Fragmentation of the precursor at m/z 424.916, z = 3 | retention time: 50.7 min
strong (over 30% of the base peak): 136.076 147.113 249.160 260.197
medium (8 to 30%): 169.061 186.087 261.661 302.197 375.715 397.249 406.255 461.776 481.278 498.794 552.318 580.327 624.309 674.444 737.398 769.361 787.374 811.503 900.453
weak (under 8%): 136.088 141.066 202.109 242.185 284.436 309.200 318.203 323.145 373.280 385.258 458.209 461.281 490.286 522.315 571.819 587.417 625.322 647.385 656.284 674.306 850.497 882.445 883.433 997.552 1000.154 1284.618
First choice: LYGQHSTLILK - firm, 99%
Modifications: none | Calculated mass: 1271.7238 Da | Explained intensity: 73% | Bond coverage: 9 of 10 | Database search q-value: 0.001 | From protein: Uncharacterized protein (RvY_15329-1, A0A1D1VUI5) | Measured neutral mass: 1271.726 Da | Residues the ladder does not order: G3-Q4
Peaks accounted for: 147.113 y1, 260.197 y2, 373.280 y3, 587.417 y5, 674.444 y6, 811.503 y7, 406.255 y7^2, 498.794 y9^2, 580.327 y10^2, 787.374 b7, 900.453 b8, 242.185 y2-H2O, 397.249 y7-H2O^2, 461.281 y8-H2O^2, 461.776 y8-NH3^2, 490.286 y9-NH3^2, 571.819 y10-NH3^2, 769.361 b7-H2O, 882.445 b8-H2O, 883.433 b8-NH3, 249.160 a2, 186.087 internal-GQ, 323.145 internal-GQH, 136.076 Y immonium

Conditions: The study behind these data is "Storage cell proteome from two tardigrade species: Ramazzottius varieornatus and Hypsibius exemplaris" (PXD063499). Species in the dataset: Ramazzottius varieornatus and Hypsibius exemplaris. The sample: material: storage cells; treatment: starved 48 h. The digestion used trypsin. Instrument: Orbitrap Exploris 480, HCD.